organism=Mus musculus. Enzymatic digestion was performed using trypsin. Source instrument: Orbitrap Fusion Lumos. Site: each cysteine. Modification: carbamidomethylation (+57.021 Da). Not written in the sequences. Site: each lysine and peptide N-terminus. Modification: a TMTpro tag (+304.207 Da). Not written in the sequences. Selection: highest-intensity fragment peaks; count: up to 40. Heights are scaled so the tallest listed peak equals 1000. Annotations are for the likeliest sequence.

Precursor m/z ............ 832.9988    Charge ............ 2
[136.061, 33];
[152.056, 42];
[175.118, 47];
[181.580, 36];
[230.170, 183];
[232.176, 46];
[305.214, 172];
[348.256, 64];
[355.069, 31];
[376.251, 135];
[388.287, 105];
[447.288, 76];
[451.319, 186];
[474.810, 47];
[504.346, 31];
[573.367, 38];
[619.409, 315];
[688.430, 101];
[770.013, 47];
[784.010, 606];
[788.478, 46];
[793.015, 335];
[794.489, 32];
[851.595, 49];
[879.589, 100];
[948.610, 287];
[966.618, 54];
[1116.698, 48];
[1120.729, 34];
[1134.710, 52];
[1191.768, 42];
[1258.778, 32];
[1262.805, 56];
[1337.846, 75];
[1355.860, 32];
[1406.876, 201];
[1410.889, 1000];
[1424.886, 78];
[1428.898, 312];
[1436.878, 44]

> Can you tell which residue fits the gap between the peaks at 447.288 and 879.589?
The two peaks differ by 432.301; this matches lysine (K) with a TMTpro tag, residue mass 432.302.

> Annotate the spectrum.
451.319 y1 +K, 619.409 y3 +PA, 376.251 b1 +A, 447.288 b2 +A, 879.589 b3 +K, 504.346 y2-H2O, 688.430 y4-H3PO4, 1120.729 y5-H3PO4, 1191.768 y6-H3PO4, 948.610 b4-H3PO4, 474.810 b4-H3PO4^2+, 1116.698 b6-H3PO4, 348.256 a1, 851.595 a3, 784.010 prec-H3PO4^2+, 305.214 tag ion

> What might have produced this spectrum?
AAKS[Phospho]PAK, near certain

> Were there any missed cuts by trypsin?
Count: 1. Location: after K3.

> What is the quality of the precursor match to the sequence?
Since the calculated m/z is 832.9995, the error works out to -0.8 ppm.